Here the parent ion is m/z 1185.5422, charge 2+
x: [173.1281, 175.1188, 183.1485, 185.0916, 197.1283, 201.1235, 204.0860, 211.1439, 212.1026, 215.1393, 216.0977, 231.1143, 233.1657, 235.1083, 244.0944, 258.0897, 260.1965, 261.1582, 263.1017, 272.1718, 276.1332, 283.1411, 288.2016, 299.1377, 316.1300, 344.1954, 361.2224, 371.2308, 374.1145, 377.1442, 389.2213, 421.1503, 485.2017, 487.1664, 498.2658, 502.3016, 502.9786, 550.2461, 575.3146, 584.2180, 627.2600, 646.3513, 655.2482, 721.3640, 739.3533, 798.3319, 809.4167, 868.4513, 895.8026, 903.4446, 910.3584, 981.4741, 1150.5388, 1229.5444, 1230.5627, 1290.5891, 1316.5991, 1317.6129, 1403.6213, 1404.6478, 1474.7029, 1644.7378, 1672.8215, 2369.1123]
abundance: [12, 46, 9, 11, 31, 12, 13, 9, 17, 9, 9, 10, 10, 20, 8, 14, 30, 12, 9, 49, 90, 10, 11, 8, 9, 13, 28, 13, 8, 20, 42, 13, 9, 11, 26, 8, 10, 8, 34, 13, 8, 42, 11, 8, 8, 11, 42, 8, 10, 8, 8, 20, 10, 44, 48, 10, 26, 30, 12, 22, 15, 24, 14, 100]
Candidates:
1. AGFLLC[Carbamidomethyl]SM[Oxidation]ASSPC[Carbamidomethyl]YYAWELK: 90%
PTMs: carbamidomethylation on C6, oxidation on M8 and carbamidomethylation on C13 | Molecular formula: C107H156N24O31S3 | Calculated mass: 2369.0530 Da | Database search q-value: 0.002 | Protein: Peptidase_M16 domain-containing protein (A0A5K4FD16) | Residues: 130-149 | Organism: Schistosoma mansoni | Order not fixed by the main ion series: A1-F3, C6-A9, P12-Y14, W17-E18, L19-K20
Peak annotations: 260.20 = y2, 276.13 = b3, 361.22 = a4, 371.23 = y3-H2O, 389.22 = b4, 421.15 = int. PC[Carbamidomethyl]Y, 487.17 = int. C[Carbamidomethyl]YY, 502.30 = b5, 575.31 = y4, 584.22 = int. PC[Carbamidomethyl]YY, 646.35 = y5, 655.25 = int. PC[Carbamidomethyl]YYA, 809.42 = y6, 1229.54 = y9, 1316.60 = y10, 1317.61 = y10+i, 1403.62 = y11, 1644.74 = y14-CH4SO

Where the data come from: This sample is of Schistosoma mansoni origin. Conditions of this sample: material: male posterior third (back end); time: adult, 45 days after mouse infection; sex: male. Digestion was done with trypsin.